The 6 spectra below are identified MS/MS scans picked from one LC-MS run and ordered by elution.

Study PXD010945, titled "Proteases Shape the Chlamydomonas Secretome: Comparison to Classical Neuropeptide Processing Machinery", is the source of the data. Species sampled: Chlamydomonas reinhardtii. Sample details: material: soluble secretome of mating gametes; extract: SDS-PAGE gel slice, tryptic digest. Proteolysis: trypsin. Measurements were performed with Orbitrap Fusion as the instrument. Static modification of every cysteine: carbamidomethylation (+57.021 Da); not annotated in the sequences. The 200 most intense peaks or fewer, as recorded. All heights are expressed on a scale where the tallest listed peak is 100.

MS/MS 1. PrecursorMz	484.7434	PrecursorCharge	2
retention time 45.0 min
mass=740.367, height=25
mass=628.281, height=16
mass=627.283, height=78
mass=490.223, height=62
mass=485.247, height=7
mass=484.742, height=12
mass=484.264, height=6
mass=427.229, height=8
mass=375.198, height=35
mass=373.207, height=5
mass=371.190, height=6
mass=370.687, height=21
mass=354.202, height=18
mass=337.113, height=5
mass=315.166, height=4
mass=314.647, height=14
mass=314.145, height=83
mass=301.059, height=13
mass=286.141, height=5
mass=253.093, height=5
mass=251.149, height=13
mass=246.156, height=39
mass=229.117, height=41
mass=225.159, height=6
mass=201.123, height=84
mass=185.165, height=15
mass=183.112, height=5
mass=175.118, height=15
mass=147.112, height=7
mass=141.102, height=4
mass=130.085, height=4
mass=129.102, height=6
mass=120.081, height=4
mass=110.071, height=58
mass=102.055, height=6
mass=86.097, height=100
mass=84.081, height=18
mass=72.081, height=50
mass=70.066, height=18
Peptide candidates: {"DLLHDEAR": "very high"}
PTMs: none
Calculated monoisotopic mass: 967.4723 Da
Species: Chlamydomonas reinhardtii
Interpreted peaks: {"86.097": "imm(L/I)", "102.055": "imm(E)", "110.071": "imm(H)", "175.118": "y1", "201.123": "a2", "229.117": "b2", "246.156": "y2", "251.149": "int LH", "253.093": "int HD", "314.145": "y5²⁺", "314.647": "y5²⁺ isotope", "370.687": "y6²⁺", "371.190": "y6²⁺ isotope", "375.198": "y3", "427.229": "y7²⁺", "484.742": "precursor²⁺", "485.247": "precursor²⁺ isotope", "490.223": "y4", "627.283": "y5", "628.281": "y5 isotope", "740.367": "y6"}

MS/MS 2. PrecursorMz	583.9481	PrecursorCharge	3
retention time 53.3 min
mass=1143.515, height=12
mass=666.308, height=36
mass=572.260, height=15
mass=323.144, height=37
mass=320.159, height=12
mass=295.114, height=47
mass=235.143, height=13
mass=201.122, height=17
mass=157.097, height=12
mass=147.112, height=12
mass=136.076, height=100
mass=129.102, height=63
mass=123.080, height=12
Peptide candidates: {"GVYVTSTEEHELNGSK": "high"}
PTMs: none
Calculated monoisotopic mass: 1748.8217 Da
Species: Chlamydomonas reinhardtii
Interpreted peaks: {"129.102": "a2", "136.076": "imm(Y)", "147.112": "y1", "157.097": "b2", "201.122": "int VT", "320.159": "b3", "572.260": "y10²⁺", "666.308": "y12²⁺", "1143.515": "y10"}

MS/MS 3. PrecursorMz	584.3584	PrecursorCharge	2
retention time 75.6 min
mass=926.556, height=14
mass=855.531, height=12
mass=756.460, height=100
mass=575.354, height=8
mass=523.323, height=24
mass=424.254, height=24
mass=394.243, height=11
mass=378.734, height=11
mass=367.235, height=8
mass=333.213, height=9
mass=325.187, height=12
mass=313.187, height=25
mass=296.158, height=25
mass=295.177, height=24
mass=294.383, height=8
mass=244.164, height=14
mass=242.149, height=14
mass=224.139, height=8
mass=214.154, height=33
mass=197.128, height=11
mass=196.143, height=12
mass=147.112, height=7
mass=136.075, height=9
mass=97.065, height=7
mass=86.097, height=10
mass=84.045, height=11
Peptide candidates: {"QLAVPAGVVVSK": "high"}
PTMs: none
Calculated monoisotopic mass: 1166.7023 Da
Species: Chlamydomonas reinhardtii
Interpreted peaks: {"84.045": "imm(Q-NH3)", "86.097": "imm(L/I)", "147.112": "y1", "197.128": "int VP", "214.154": "a2", "224.139": "b2-H2O", "242.149": "b2", "295.177": "b3-H2O", "296.158": "b3-NH3", "313.187": "b3", "325.187": "int VPAG", "333.213": "y3", "378.734": "y8²⁺", "394.243": "b4-H2O", "424.254": "int PAGVV", "523.323": "int PAGVVV", "575.354": "precursor-H2O²⁺", "756.460": "y8", "855.531": "y9"}

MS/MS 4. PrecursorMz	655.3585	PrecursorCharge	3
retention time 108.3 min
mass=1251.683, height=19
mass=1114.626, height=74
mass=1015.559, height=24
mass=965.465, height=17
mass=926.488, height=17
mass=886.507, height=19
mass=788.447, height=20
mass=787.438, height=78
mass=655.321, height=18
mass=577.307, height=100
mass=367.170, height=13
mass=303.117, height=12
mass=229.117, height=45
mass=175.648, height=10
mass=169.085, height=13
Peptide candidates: {"IDGASGVLHVEVPIPAYAR": "high"}
PTMs: none
Calculated monoisotopic mass: 1963.0527 Da
Species: Chlamydomonas reinhardtii
Interpreted peaks: {"229.117": "b2", "577.307": "y5", "787.438": "y7", "788.447": "y7 isotope", "886.507": "y8", "1015.559": "y9", "1114.626": "y10", "1251.683": "y11"}

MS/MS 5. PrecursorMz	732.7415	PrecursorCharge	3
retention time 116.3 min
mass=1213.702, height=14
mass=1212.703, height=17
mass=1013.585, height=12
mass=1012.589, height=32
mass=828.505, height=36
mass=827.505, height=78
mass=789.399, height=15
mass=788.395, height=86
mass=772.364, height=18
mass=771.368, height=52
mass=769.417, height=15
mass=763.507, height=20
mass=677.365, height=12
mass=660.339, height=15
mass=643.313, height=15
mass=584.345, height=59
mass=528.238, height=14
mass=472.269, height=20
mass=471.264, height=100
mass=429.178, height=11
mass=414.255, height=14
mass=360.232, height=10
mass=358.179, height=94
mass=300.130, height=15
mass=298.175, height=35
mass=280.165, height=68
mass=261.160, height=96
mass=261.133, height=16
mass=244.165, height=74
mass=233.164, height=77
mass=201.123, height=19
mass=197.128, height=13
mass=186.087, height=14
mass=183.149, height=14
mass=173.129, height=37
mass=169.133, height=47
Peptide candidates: {"FLVENGQPVTVGQPIM(ox)IIKP": "high"}
PTMs: oxidation on M16
Calculated monoisotopic mass: 2195.2024 Da
Species: Chlamydomonas reinhardtii
Interpreted peaks: {"169.133": "int PV-CO", "173.129": "int VT-CO", "186.087": "int GQ", "197.128": "int PV", "201.123": "int VT", "233.164": "a2", "244.165": "y2", "261.160": "b2", "280.165": "int PVT-H2O", "298.175": "int PVT", "300.130": "int NGQ", "358.179": "int PIM(ox)", "360.232": "b3", "414.255": "y7²⁺", "471.264": "b4-H2O", "472.269": "b4-H2O isotope", "584.345": "int PIM(ox)II", "643.313": "b6-NH3", "660.339": "b6", "763.507": "y7-CH4SO", "771.368": "b7-NH3", "788.395": "b7", "789.399": "b7 isotope", "827.505": "y7", "828.505": "y7 isotope", "1012.589": "y9", "1013.585": "y9 isotope", "1212.703": "y11", "1213.702": "y11 isotope"}

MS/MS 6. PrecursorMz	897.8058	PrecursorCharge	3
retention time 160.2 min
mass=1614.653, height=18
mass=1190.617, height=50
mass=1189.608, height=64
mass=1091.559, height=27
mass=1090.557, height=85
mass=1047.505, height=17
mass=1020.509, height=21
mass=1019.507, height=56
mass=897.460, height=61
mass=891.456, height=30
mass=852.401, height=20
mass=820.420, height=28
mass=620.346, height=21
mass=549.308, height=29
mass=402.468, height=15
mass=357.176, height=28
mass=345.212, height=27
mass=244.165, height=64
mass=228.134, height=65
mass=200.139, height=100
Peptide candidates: {"NIEAAGGYSALLTQLVAQAEAAGFTPK": "high"}
PTMs: none
Calculated monoisotopic mass: 2690.3915 Da
Species: Chlamydomonas reinhardtii
Interpreted peaks: {"200.139": "a2", "228.134": "b2", "244.165": "y2", "345.212": "y3", "357.176": "b3", "549.308": "y5", "620.346": "y6", "820.420": "y8", "891.456": "y9", "1019.507": "y10", "1020.509": "y10 isotope", "1047.505": "b11", "1090.557": "y11", "1091.559": "y11 isotope", "1189.608": "y12", "1190.617": "y12 isotope"}